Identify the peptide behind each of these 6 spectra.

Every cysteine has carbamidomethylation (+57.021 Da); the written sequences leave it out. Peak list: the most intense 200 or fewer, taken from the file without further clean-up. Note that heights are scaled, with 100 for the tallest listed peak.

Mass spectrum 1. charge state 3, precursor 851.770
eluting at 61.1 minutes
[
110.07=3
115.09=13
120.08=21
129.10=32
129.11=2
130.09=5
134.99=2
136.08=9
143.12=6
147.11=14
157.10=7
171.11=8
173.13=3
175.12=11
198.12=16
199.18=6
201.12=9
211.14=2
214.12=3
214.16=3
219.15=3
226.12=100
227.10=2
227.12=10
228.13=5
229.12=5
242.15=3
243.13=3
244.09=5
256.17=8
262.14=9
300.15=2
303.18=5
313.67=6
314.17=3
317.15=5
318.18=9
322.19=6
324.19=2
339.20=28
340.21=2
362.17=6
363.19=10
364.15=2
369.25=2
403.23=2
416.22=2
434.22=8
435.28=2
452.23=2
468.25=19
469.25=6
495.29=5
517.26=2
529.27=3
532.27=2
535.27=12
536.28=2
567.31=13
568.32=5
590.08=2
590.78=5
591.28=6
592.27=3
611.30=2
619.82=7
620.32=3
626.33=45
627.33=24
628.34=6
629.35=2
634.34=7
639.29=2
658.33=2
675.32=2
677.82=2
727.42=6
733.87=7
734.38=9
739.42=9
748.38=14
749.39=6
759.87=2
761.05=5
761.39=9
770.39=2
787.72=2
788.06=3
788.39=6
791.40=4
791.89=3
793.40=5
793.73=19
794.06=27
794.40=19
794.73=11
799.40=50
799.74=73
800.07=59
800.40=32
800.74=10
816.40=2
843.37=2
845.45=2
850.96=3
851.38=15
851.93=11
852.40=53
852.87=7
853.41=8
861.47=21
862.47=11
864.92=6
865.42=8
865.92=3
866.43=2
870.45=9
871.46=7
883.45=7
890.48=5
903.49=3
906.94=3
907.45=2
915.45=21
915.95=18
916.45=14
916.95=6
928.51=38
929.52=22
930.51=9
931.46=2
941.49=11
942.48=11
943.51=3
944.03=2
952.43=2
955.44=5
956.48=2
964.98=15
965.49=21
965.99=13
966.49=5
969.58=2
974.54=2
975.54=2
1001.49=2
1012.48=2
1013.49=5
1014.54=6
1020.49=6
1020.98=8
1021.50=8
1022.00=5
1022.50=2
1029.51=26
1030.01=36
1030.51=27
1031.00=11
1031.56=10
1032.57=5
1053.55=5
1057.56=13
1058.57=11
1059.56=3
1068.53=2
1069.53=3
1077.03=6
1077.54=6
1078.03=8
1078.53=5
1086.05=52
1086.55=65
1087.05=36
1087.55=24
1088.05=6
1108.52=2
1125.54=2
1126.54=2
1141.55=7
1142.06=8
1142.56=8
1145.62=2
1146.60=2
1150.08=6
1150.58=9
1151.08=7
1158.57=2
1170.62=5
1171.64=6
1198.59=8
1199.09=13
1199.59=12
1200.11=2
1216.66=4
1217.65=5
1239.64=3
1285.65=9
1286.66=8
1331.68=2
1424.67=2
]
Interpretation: GVPQIEVTFDIDAN[Deamidated]GIVHVSAKDK
Est. probability: 0.85
Modified residues: deamidation on N14 | Calculated monoisotopic mass: 2552.3122 Da | Cleavages seen: 4 of 23 | From protein: Stress-70 protein, mitochondrial (HSPA9, P38646)
Peak assignments: 147.11 y1 | 262.14 y2 | 157.10 b2 | 495.29 b5 | 1146.60 b22^2+ | 130.09 y1-NH3 | 1021.50 y19-NH3^2+ | 1239.64 y23-H2O^2+ | 1068.53 b10-H2O | 1069.53 b10-NH3 | 129.10 a2 | 110.07 immonium H | 120.08 immonium F | 1022.00 y19-NH3^2+ iso1 | 1022.50 y19-NH3^2+ iso2

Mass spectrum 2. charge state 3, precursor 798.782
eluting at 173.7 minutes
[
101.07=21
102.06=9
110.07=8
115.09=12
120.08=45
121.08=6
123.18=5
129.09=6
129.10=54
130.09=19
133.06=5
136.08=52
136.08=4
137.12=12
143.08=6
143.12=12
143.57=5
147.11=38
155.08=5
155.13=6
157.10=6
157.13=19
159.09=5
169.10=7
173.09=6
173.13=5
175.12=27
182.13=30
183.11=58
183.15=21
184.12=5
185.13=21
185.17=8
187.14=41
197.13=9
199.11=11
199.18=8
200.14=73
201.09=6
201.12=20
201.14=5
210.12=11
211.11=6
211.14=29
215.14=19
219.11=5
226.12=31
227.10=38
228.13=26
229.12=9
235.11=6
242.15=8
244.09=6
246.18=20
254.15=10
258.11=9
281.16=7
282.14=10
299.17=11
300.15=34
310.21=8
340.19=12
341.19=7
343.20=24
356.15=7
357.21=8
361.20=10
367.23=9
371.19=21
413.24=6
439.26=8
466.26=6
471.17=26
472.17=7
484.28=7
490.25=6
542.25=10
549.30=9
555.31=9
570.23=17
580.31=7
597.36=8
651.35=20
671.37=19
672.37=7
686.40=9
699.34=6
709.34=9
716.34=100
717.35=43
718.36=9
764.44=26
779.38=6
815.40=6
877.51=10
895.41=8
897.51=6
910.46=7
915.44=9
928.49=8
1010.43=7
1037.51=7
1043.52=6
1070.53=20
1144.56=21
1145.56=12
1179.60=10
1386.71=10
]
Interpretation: QVALADAILINKTDLVPEEDVK
Est. probability: 0.99
Modified residues: none | Calculated monoisotopic mass: 2393.3054 Da | Cleavages seen: 12 of 21
Peak assignments: 147.11 y1 | 246.18 y2 | 361.20 y3 | 490.25 y4 | 716.34 y6 | 815.40 y7 | 928.49 y8 | 1043.52 y9 | 1144.56 y10 | 1386.71 y12 | 228.13 b2 | 299.17 b3 | 129.10 y1-H2O | 130.09 y1-NH3 | 343.20 y3-H2O | 210.12 b2-H2O | 211.11 b2-NH3 | 281.16 b3-H2O | 282.14 b3-NH3 | 466.26 b5-NH3 | 580.31 b6-H2O | 651.35 b7-H2O | 764.44 b8-H2O | 877.51 b9-H2O | 101.07 a1 | 200.14 a2 | 258.11 internal ADA | 300.15 internal LAD | 310.21 internal LVP | 356.15 internal PEE | 371.19 internal ALAD | 413.24 internal DAIL | 439.26 internal LVPE | 471.17 internal PEED | 570.23 internal PEEDV | 102.06 immonium E | 201.14 a2 iso1 | 717.35 y6 iso1 | 718.36 y6 iso2 | 1145.56 y10 iso1

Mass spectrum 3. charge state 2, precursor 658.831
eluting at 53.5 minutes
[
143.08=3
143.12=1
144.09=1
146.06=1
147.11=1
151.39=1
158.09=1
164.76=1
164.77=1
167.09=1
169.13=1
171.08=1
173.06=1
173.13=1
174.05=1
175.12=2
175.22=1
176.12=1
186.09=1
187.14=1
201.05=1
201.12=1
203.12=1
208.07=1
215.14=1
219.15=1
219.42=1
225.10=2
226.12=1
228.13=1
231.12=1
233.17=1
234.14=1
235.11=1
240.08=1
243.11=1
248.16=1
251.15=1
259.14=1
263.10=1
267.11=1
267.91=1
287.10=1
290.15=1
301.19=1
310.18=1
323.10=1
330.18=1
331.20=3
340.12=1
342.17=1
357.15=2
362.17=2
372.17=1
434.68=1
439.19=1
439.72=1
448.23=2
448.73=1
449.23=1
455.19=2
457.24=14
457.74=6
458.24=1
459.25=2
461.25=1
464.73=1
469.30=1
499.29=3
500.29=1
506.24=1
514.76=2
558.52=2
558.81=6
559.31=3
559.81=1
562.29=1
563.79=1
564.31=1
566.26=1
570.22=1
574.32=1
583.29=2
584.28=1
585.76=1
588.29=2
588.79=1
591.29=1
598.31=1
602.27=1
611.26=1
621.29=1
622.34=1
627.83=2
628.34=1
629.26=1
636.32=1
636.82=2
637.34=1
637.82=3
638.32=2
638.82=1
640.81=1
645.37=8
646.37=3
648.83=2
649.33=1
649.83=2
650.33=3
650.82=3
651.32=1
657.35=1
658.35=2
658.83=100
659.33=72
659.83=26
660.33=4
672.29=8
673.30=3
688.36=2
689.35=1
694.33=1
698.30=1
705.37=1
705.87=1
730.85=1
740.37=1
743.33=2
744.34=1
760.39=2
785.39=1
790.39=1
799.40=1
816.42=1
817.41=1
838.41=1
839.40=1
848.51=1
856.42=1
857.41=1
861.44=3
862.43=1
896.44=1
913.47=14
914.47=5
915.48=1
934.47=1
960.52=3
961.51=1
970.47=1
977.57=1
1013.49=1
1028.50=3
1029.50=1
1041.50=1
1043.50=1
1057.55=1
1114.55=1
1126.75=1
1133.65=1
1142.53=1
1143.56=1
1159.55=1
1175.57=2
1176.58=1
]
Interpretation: [Acetyl]-VFDPQNDKPSK
Est. probability: 0.90
Modified residues: acetylation on the N-terminus | Calculated monoisotopic mass: 1315.6408 Da | Cleavages seen: 9 of 10 | From protein: Actin-related protein 2/3 complex subunit 3 (ARPC3, O15145)
Peak assignments: 147.11 y1 | 234.14 y2 | 331.20 y3 | 574.32 y5 | 688.36 y6 | 816.42 y7 | 913.47 y8 | 457.24 y8^2+ | 1028.50 y9 | 514.76 y9^2+ | 1175.57 y10 | 588.29 y10^2+ | 743.33 b6 | 799.40 y7-NH3 | 896.44 y8-NH3 | 448.23 y8-H2O^2+ | 506.24 y9-NH3^2+ | 649.83 prec-H2O^2+ | 658.83 prec^2+ | 455.19 internal DPQN | 583.29 internal PQNDK | 448.73 y8-H2O^2+ iso1 | 449.23 y8-H2O^2+ iso2 | 457.74 y8^2+ iso1 | 458.24 y8^2+ iso2 | 588.79 y10^2+ iso1 | 650.33 prec-H2O^2+ iso1 | 650.82 prec-H2O^2+ iso2 | 659.33 prec^2+ iso1 | 659.83 prec^2+ iso2 | 660.33 prec^2+ iso3 | 744.34 b6 iso1 | 914.47 y8 iso1 | 915.48 y8 iso2 | 1029.50 y9 iso1 | 1176.58 y10 iso1

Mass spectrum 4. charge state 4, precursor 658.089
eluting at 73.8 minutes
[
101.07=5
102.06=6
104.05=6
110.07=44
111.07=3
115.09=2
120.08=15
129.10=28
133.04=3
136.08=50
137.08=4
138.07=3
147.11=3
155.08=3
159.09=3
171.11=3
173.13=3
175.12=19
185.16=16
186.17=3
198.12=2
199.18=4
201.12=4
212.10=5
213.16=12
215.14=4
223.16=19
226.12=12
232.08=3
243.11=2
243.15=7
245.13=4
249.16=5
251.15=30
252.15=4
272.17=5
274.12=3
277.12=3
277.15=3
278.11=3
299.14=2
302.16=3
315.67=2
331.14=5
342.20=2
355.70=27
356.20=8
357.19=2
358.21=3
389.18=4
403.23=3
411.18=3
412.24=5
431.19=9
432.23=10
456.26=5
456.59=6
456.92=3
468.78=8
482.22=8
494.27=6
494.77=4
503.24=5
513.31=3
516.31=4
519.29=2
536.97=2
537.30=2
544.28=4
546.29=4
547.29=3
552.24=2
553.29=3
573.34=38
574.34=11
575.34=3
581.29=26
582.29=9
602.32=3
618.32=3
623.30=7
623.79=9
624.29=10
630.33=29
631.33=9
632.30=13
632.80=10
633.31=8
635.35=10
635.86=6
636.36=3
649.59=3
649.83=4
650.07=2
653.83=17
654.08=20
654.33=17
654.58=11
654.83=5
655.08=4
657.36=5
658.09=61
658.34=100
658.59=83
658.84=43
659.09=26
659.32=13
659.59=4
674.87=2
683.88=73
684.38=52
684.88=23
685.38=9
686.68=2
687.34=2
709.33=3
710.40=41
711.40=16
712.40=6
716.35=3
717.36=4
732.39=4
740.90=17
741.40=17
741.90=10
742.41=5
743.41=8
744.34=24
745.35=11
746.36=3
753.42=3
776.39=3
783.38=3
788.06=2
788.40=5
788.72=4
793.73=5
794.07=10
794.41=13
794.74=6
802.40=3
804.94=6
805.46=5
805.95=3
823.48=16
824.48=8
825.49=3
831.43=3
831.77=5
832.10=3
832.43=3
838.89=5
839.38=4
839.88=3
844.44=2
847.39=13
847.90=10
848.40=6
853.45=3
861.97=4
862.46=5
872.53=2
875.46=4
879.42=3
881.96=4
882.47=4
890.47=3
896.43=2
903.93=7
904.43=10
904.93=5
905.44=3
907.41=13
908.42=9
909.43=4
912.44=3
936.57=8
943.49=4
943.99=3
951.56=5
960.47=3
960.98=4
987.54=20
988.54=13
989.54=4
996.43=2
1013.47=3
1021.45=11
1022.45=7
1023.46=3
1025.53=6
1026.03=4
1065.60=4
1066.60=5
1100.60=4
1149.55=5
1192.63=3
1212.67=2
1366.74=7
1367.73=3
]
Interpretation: HLCAVYYNKNPGFEIIHGLLDR
Est. probability: 0.99
Modified residues: only the fixed ones | Calculated monoisotopic mass: 2628.3271 Da | Cleavages seen: 20 of 21 | From protein: Phenylalanine--tRNA ligase beta subunit (FARSB, Q9NSD9)
Peak assignments: 175.12 y1 | 403.23 y3 | 516.31 y4 | 573.34 y5 | 710.40 y6 | 355.70 y6^2+ | 823.48 y7 | 412.24 y7^2+ | 936.57 y8 | 468.78 y8^2+ | 1065.60 y9 | 1212.67 y10 | 635.35 y11^2+ | 1366.74 y12 | 683.88 y12^2+ | 456.26 y12^3+ | 740.90 y13^2+ | 494.27 y13^3+ | 804.94 y14^2+ | 536.97 y14^3+ | 861.97 y15^2+ | 943.49 y16^2+ | 793.73 y20^3+ | 831.43 y21^3+ | 251.15 b2 | 411.18 b3 | 482.22 b4 | 581.29 b5 | 744.34 b6 | 907.41 b7 | 1021.45 b8 | 1149.55 b9 | 632.30 b10^2+ | 709.33 b12^2+ | 847.39 b14^2+ | 903.93 b15^2+ | 960.47 b16^2+ | 805.46 y7-H2O | 674.87 y12-H2O^2+ | 732.39 y13-NH3^2+ | 853.45 y15-NH3^2+ | 623.30 b10-H2O^2+ | 623.79 b10-NH3^2+ | 838.89 b14-NH3^2+ | 223.16 a2 | 553.29 a5 | 716.35 a6 | 879.42 a7 | 653.83 prec-NH3^4+ | 658.09 prec^4+ | 155.08 internal PG | 171.11 internal AV | 212.10 internal NP | 232.08 internal CA | 274.12 internal LC | 277.12 internal FE | 278.11 internal YN | 331.14 internal CAV | 342.20 internal LLD | 357.19 internal NKN | 431.19 internal PGFE | 657.36 internal PGFEII | 102.06 immonium E | 110.07 immonium H | 120.08 immonium F | 133.04 immonium C(cam) | 136.08 immonium Y | 111.07 immonium H iso1 | 137.08 immonium Y iso1 | 252.15 b2 iso1 | 456.59 y12^3+ iso1 | 456.92 y12^3+ iso2 | 537.30 y14^3+ iso1 | 574.34 y5 iso1 | 575.34 y5 iso2 | 582.29 b5 iso1 | 624.29 b10-NH3^2+ iso1 | 632.80 b10^2+ iso1 | 635.86 y11^2+ iso1 | 636.36 y11^2+ iso2 | 654.08 prec-NH3^4+ iso1 | 654.33 prec-NH3^4+ iso2 | 654.58 prec-NH3^4+ iso3 | 658.34 prec^4+ iso1 | 658.59 prec^4+ iso2 | 658.84 prec^4+ iso3 | 684.38 y12^2+ iso1 | 684.88 y12^2+ iso2 | 685.38 y12^2+ iso3 | 711.40 y6 iso1 | 712.40 y6 iso2 | 741.40 y13^2+ iso1 | 741.90 y13^2+ iso2 | 742.41 y13^2+ iso3 | 745.35 b6 iso1 | 746.36 b6 iso2 | 794.07 y20^3+ iso1 | 794.41 y20^3+ iso2 | 794.74 y20^3+ iso3 | 824.48 y7 iso1 | 825.49 y7 iso2 | 831.77 y21^3+ iso1 | 832.10 y21^3+ iso2 | 847.90 b14^2+ iso1 | 848.40 b14^2+ iso2 | 862.46 y15^2+ iso1 | 904.43 b15^2+ iso1 | 904.93 b15^2+ iso2 | 908.42 b7 iso1 | 943.99 y16^2+ iso1 | 1022.45 b8 iso1 | 1023.46 b8 iso2 | 1066.60 y9 iso1 | 1367.73 y12 iso1

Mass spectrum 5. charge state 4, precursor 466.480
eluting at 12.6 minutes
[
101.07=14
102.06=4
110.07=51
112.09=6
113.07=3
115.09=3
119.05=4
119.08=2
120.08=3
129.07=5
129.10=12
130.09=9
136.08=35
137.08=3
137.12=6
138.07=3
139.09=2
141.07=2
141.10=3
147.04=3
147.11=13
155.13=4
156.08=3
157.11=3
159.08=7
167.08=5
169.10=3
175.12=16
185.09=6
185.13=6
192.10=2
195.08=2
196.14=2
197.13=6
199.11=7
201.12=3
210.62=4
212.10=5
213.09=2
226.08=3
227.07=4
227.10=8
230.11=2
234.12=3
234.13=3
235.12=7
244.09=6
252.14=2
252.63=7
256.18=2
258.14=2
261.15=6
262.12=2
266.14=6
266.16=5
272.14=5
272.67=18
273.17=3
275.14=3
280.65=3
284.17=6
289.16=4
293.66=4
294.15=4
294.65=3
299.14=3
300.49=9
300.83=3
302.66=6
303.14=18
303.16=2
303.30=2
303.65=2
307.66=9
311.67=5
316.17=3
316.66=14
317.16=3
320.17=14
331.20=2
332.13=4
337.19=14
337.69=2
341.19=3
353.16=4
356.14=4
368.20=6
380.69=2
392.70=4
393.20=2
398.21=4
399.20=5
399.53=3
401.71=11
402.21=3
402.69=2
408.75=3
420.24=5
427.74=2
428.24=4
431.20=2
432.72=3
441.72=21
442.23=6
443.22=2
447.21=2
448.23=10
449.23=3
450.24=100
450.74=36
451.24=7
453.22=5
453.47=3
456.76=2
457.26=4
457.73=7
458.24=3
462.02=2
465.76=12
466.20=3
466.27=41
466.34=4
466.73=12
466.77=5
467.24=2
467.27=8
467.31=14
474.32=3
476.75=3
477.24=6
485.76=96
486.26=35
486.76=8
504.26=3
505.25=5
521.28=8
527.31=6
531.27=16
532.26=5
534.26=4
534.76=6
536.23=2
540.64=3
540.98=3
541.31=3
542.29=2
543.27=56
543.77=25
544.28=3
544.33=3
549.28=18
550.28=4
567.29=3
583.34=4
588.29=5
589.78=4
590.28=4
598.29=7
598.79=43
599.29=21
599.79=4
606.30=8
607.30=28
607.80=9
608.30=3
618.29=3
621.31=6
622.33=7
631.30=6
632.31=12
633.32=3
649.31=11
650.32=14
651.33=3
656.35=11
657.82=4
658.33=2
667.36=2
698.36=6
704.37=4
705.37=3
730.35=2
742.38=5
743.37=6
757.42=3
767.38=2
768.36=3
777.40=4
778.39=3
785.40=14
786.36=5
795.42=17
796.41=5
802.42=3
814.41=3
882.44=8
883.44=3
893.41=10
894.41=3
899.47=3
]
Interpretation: YRQTTQDAPEEVRNR
Est. probability: 0.90
Modified residues: none | Calculated monoisotopic mass: 1861.9031 Da | Cleavages seen: 13 of 14 | From protein: Spliceosome-associated protein CWC15 homolog (CWC15, Q9P013)
Peak assignments: 175.12 y1 | 289.16 y2 | 544.33 y4 | 272.67 y4^2+ | 337.19 y5^2+ | 802.42 y6 | 401.71 y6^2+ | 899.47 y7 | 450.24 y7^2+ | 300.49 y7^3+ | 485.76 y8^2+ | 543.27 y9^2+ | 607.30 y10^2+ | 657.82 y11^2+ | 567.29 y14^3+ | 320.17 b2 | 448.23 b3 | 549.28 b4 | 275.14 b4^2+ | 650.32 b5 | 778.39 b6 | 893.41 b7 | 447.21 b7^2+ | 157.11 y1-H2O | 272.14 y2-NH3 | 428.24 y3-NH3 | 527.31 y4-NH3 | 656.35 y5-NH3 | 785.40 y6-NH3 | 392.70 y6-H2O^2+ | 393.20 y6-NH3^2+ | 882.44 y7-NH3 | 441.72 y7-NH3^2+ | 476.75 y8-H2O^2+ | 477.24 y8-NH3^2+ | 534.26 y9-H2O^2+ | 534.76 y9-NH3^2+ | 598.29 y10-H2O^2+ | 598.79 y10-NH3^2+ | 649.31 y11-NH3^2+ | 303.14 b2-NH3 | 431.20 b3-NH3 | 531.27 b4-H2O | 266.14 b4-H2O^2+ | 632.31 b5-H2O | 316.66 b5-H2O^2+ | 380.69 b6-H2O^2+ | 420.24 a3 | 521.28 a4 | 622.33 a5 | 141.10 internal AP-CO | 169.10 internal AP | 199.11 internal PE-CO | 212.10 internal QT-H2O | 227.10 internal PE | 230.11 internal QT | 244.09 internal QD | 256.18 internal VR | 356.14 internal PEE | 101.07 immonium Q | 102.06 immonium E | 112.09 immonium R-NH3 | 136.08 immonium Y | 137.08 immonium Y iso1 | 273.17 y4^2+ iso1 | 300.83 y7^3+ iso1 | 317.16 b5-H2O^2+ iso1 | 337.69 y5^2+ iso1 | 402.21 y6^2+ iso1 | 442.23 y7-NH3^2+ iso1 | 449.23 b3 iso1 | 450.74 y7^2+ iso1 | 451.24 y7^2+ iso2 | 486.26 y8^2+ iso1 | 486.76 y8^2+ iso2 | 543.77 y9^2+ iso1 | 544.28 y9^2+ iso2 | 550.28 b4 iso1 | 599.29 y10-NH3^2+ iso1 | 599.79 y10-NH3^2+ iso2 | 607.80 y10^2+ iso1 | 608.30 y10^2+ iso2 | 633.32 b5-H2O iso1 | 651.33 b5 iso1 | 658.33 y11^2+ iso1 | 883.44 y7-NH3 iso1 | 894.41 b7 iso1

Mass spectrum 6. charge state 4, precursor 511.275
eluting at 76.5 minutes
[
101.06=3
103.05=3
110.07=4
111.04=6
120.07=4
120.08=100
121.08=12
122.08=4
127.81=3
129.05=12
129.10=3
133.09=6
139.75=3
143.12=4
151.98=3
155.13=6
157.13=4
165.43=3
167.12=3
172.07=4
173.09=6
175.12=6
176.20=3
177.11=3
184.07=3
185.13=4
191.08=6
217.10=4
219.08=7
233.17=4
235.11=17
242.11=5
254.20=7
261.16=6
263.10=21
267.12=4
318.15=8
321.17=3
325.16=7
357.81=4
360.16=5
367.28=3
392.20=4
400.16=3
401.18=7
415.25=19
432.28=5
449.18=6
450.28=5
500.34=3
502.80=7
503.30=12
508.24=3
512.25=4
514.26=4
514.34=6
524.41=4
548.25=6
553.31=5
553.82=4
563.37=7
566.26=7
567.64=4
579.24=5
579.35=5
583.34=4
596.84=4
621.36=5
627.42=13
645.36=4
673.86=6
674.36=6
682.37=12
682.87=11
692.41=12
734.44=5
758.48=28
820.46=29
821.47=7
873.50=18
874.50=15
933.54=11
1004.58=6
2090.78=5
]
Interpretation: M[Oxidation]AVTFIGNSTAIQELFKR
Est. probability: 0.99
Modified residues: oxidation on M1 | Calculated monoisotopic mass: 2041.0666 Da | Cleavages seen: 13 of 17 | From protein: Tubulin beta chain (TUBB, P07437)
Peak assignments: 175.12 y1 | 450.28 y3 | 563.37 y4 | 692.41 y5 | 820.46 y6 | 933.54 y7 | 1004.58 y8 | 502.80 y8^2+ | 553.31 y9^2+ | 596.84 y10^2+ | 682.37 y12^2+ | 219.08 b2 | 318.15 b3 | 566.26 b5 | 673.86 y12-NH3^2+ | 401.18 b4-H2O | 548.25 b5-H2O | 191.08 a2 | 157.13 internal AI-CO | 172.07 internal GN | 173.09 internal TA | 185.13 internal AI | 233.17 internal FI-CO | 261.16 internal FI | 120.08 immonium F | 121.08 immonium F iso1 | 553.82 y9^2+ iso1 | 674.36 y12-NH3^2+ iso1 | 682.87 y12^2+ iso1 | 821.47 y6 iso1

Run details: The sample material stems from Homo sapiens. Proteins were digested with trypsin. MS2 fragmentation method: HCD.